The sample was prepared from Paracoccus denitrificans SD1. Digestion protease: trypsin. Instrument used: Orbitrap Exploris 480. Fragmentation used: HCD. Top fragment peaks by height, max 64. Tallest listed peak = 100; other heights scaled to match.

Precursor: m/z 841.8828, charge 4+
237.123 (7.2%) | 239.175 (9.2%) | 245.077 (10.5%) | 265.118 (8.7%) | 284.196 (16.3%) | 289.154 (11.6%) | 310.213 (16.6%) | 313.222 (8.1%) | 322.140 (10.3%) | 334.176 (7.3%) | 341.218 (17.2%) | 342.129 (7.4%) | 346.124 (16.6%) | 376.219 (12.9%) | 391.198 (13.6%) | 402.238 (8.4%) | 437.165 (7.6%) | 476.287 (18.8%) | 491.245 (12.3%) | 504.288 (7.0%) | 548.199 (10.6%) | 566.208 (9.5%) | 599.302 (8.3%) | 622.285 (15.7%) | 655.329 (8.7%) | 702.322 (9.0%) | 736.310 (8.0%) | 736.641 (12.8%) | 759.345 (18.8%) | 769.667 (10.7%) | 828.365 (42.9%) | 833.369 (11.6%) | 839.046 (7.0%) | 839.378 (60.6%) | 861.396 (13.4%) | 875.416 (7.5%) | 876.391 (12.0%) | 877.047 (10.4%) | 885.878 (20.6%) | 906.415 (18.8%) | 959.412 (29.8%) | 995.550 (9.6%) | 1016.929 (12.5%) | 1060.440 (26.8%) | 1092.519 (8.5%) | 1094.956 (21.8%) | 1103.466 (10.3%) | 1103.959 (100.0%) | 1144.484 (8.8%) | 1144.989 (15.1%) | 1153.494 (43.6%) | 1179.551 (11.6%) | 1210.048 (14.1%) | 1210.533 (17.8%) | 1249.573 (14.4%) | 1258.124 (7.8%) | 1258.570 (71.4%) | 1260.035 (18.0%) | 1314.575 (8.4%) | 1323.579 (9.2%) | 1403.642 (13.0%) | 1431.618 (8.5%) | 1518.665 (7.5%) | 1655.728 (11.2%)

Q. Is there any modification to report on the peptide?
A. Yes. Modification entry: deamidation on N16.

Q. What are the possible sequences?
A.
  GILGYTDEPLVSSDFN(deam)HDSHSSVFHMDQTK (high)

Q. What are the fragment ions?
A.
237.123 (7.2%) [y4-H2O++] | 239.175 (9.2%) [none] | 245.077 (10.5%) [internal DE] | 265.118 (8.7%) [internal YT] | 284.196 (16.3%) [b3+] | 289.154 (11.6%) [none] | 310.213 (16.6%) [internal PLV] | 313.222 (8.1%) [a4+] | 322.140 (10.3%) [internal GYT] | 334.176 (7.3%) [internal LGY] | 341.218 (17.2%) [b4+] | 342.129 (7.4%) [internal DEP] | 346.124 (16.6%) [internal TDE] | 376.219 (12.9%) [y3+] | 391.198 (13.6%) [none] | 402.238 (8.4%) [none] | 437.165 (7.6%) [internal GYTD] | 476.287 (18.8%) [a5+] | 491.245 (12.3%) [y4+] | 504.288 (7.0%) [b5+] | 548.199 (10.6%) [none] | 566.208 (9.5%) [none] | 599.302 (8.3%) [internal PLVSSD] | 622.285 (15.7%) [y5+] | 655.329 (8.7%) [none] | 702.322 (9.0%) [y12++] | 736.310 (8.0%) [y19+++] | 736.641 (12.8%) [y19+++ 13C] | 759.345 (18.8%) [y6+] | 769.667 (10.7%) [none] | 828.365 (42.9%) [y14++] | 833.369 (11.6%) [none] | 839.046 (7.0%) [none] | 839.378 (60.6%) [y22+++] | 861.396 (13.4%) [none] | 875.416 (7.5%) [none] | 876.391 (12.0%) [none] | 877.047 (10.4%) [none] | 885.878 (20.6%) [y15++] | 906.415 (18.8%) [y7+] | 959.412 (29.8%) [y16++] | 995.550 (9.6%) [none] | 1016.929 (12.5%) [y17++] | 1060.440 (26.8%) [y18++] | 1092.519 (8.5%) [y9+] | 1094.956 (21.8%) [y19-H2O++] | 1103.466 (10.3%) [none] | 1103.959 (100.0%) [y19++] | 1144.484 (8.8%) [y20-H2O++] | 1144.989 (15.1%) [y20-NH3++] | 1153.494 (43.6%) [y20++] | 1179.551 (11.6%) [y10+] | 1210.048 (14.1%) [y21++] | 1210.533 (17.8%) [none] | 1249.573 (14.4%) [none] | 1258.124 (7.8%) [none] | 1258.570 (71.4%) [y22++] | 1260.035 (18.0%) [none] | 1314.575 (8.4%) [y23-NH3++] | 1323.579 (9.2%) [none] | 1403.642 (13.0%) [y12+] | 1431.618 (8.5%) [none] | 1518.665 (7.5%) [y13+] | 1655.728 (11.2%) [y14+]

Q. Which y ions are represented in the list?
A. y3, y4, y5, y6, y7, y9, y10, y12, y13, y14, y15, y16, y17, y18, y19, y20, y21 and y22.

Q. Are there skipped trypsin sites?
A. None present.

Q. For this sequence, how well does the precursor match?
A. By calculation the m/z is 841.8820, which means an error of +0.9 ppm.